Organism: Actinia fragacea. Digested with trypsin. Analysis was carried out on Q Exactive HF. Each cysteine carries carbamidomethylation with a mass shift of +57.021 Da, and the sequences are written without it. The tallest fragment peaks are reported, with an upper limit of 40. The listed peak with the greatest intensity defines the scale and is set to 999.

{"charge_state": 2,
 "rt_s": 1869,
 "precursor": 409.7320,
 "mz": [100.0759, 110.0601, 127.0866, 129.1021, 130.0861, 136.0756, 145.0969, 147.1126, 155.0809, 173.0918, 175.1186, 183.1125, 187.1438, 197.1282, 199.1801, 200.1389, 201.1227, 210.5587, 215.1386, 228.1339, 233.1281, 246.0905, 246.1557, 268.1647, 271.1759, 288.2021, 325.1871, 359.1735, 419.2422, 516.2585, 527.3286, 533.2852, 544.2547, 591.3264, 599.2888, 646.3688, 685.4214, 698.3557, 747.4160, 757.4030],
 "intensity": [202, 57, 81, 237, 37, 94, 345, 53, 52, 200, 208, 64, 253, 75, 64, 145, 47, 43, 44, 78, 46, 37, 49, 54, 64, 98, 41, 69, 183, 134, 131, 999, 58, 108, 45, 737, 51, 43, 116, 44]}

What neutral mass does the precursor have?
817.449 Da, from (m/z − 1.00728) × 2.

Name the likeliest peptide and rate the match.
ATLNMLR (prob. 99%)

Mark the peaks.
{"a2": 145.0969, "b2-H2O": 155.0809, "b2": 173.0918, "y1": 175.1186, "TL-CO internal": 187.1438, "TL-H2O internal": 197.1282, "LN-CO internal": 200.1389, "TL internal": 215.1386, "LN internal": 228.1339, "NM internal": 246.0905, "b3-H2O": 268.1647, "y2-NH3": 271.1759, "y2": 288.2021, "LNM internal": 359.1735, "y3": 419.2422, "y4-NH3": 516.2585, "y4": 533.2852, "y5": 646.3688, "y6": 747.4160}

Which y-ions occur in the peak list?
y1, y2, y3, y4, y5 and y6.

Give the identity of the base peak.
The m/z 533.2852 peak is y4, meaning the last 4 residues (NMLR), charge 1+.

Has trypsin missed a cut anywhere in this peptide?
None were missed.